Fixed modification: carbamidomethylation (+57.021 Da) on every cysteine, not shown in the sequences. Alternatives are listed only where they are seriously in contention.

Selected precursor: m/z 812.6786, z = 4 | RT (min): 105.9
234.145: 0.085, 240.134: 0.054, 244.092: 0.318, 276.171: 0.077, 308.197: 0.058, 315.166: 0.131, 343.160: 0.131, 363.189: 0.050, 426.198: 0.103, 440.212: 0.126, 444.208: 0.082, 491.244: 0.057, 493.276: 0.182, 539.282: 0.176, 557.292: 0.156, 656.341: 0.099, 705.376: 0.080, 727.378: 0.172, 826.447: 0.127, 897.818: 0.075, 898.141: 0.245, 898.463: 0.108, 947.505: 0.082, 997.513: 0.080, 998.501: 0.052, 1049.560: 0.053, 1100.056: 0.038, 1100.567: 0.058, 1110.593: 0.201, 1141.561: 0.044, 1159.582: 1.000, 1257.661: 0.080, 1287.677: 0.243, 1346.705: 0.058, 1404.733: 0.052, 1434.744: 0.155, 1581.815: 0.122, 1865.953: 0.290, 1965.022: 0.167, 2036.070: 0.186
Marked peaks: y2 +SK (234.15), y3 +E (363.19), y4 +Q (491.24), y6 +TL (705.38), y8 +LE (947.51), y10 +PD (1159.58), y11 +K (1287.68), y12 +F (1434.74), y13 +F (1581.82), y16 +GNL (1865.95), y17 +V (1965.02), y18 +A (2036.07), b3 +DAG (244.09), b4 +V (343.16), b5 +T (444.21), b6 +L (557.29), b11 (1049.56), y10-H2O (1141.56), b5-H2O (426.20), b6-H2O (539.28), a4 (315.17), internal FK (276.17), internal LPP (308.20), internal PPLGQ (493.28), internal PPLGQY (656.34)
Peptide: DAGVTLPPLGQYAVGNLFFKPDLETLQESK (99%)
Formula: C149H231N35O46 | Theoretical neutral mass: 3246.6812 Da | Mass error: +1.2 ppm | Matched intensity: 73% | Species: Sordaria macrospora | Order not fixed by the main ion series: D1-G3, P7-Q11, G15-L17, P21-D22, L23-E24, T25-L26, S29-K30

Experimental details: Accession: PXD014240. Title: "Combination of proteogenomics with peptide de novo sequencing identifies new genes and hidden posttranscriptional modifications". The sample originates from Sordaria macrospora. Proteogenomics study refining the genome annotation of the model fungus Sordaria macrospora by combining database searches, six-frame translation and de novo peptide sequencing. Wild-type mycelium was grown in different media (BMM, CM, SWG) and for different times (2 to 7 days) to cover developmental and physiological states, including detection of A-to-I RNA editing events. Conditions of this sample: strain: R19027 (wild type); genotype: wild type; genome: PRJNA391581; material: mycelium; time: 7 days; medium: BMM liquid medium; method: trypsin digestion, pH 8. The proteins had been digested by trypsin.